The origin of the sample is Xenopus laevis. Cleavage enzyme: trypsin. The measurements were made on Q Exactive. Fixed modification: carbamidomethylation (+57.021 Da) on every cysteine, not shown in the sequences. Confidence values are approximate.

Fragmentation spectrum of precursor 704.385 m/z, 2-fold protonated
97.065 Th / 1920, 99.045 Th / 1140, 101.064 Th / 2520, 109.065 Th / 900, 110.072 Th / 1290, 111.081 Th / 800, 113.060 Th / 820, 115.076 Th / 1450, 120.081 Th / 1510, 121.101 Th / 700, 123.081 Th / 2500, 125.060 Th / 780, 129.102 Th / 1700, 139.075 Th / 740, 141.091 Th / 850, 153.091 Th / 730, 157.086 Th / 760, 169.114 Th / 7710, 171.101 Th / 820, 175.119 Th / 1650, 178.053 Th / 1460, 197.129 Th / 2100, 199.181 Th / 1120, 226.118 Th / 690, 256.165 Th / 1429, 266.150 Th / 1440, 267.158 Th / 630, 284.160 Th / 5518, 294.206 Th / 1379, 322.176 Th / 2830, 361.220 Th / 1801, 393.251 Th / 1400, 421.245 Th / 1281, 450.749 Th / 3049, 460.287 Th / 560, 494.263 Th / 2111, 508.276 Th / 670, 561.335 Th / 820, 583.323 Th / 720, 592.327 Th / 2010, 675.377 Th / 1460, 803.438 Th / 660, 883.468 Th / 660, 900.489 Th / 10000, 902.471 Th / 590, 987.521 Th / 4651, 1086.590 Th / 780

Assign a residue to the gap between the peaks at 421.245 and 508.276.
The two peaks differ by 87.031; this matches serine (S), residue mass 87.032.

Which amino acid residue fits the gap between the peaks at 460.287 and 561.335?
Taking the difference yields 101.048, in agreement with threonine (T), residue mass 101.048.

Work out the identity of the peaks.
mz,ion
175.12,y1
361.22,y3
460.29,y4
561.34,y5
675.38,y6
803.44,y7
900.49,y8
450.75,y8 2+
987.52,y9
494.26,y9 2+
1086.59,y10
592.33,y11 2+
322.18,b3
421.25,b4
508.28,b5
883.47,y8-NH3
583.32,y11-H2O 2+
197.13,a2
393.25,a4
226.12,PQ internal
266.15,PVS-H2O internal
284.16,PVS internal

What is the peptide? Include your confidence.
[Gln->pyro-Glu]-QLPVSPQNTVSVR
Match confidence: 0.99

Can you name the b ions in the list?
b3, b4 and b5.

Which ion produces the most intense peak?
The ion at m/z 900.489 is y8, corresponding to the last 8 residues (PQNTVSVR), charge 1+.

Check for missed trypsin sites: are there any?
Missed cleavages: none.

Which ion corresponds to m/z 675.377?
The peak at m/z 675.377 is y6: the last 6 residues (NTVSVR), charge 1+.